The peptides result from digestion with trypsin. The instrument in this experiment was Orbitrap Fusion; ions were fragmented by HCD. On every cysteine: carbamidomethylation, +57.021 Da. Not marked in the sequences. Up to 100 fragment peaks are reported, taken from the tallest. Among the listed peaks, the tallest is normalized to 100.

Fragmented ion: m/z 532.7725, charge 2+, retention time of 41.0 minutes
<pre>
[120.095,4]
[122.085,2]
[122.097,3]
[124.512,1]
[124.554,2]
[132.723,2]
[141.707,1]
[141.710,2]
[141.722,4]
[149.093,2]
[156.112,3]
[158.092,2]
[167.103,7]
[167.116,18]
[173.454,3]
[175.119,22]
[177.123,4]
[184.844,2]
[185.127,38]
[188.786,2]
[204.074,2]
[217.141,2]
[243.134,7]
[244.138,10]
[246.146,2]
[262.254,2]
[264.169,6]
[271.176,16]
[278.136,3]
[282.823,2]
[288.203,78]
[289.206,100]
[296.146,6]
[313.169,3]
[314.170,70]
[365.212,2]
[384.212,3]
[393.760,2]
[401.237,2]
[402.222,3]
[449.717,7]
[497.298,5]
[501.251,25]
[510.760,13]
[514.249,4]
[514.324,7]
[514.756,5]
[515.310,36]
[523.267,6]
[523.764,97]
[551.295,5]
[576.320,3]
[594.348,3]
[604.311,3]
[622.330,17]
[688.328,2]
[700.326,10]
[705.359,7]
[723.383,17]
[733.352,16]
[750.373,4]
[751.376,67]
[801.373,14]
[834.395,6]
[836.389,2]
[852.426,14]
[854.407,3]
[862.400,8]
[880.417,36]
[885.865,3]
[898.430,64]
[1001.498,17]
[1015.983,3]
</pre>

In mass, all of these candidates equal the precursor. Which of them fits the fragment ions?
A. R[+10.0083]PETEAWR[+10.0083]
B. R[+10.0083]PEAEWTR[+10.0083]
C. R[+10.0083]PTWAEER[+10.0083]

Select C (R[+10.0083]PTWAEER[+10.0083]). b and y ions that find a matching peak: 6 for A, 6 for B and 13 for C.

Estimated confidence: very high, 99%
Peaks accounted for:
y1 +R[+10.0083]	185.127
y2 +E	314.170
y4 +AE	514.249
y5 +W	700.326
y6 +T	801.373
y7 +P	898.430
y7++	449.717
b2 +R[+10.0083]P	264.169
b3 +T	365.212
b4 +W	551.295
b5 +A	622.330
b6 +E	751.376
b7 +E	880.417
y1-H2O	167.116
b7-H2O	862.400
a6	723.383
a7	852.426
parent-H2O++	523.764